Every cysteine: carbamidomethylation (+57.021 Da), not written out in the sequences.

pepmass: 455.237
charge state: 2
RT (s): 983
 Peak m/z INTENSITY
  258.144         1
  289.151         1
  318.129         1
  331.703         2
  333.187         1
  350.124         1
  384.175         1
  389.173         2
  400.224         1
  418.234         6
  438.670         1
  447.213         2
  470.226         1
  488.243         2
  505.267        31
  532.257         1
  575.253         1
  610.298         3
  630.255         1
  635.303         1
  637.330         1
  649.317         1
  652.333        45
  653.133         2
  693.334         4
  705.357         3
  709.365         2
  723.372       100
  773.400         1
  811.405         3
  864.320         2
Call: SVAFSVSGR - 0.99
Mods: none
Elemental formula: C39H64N12O13
Calculated mass: 908.4716 Da
Observed mass: 908.459 Da
Termini: one end was not made by the enzyme
Residues the ladder does not order: S1-V2, V6-R9
Fragment annotation:
258.144: b3
400.224: y4-H2O
418.234: y4
488.243: y5-NH3
505.267: y5
635.303: y6-NH3
652.333: y6
705.357: y7-H2O
723.372: y7

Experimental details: Biological source: Periconia digitata. The sample: strain: Y3 (CNCM I-4278); material: mycelium. The digesting enzyme was trypsin. For these measurements the instrument was timsTOF Pro.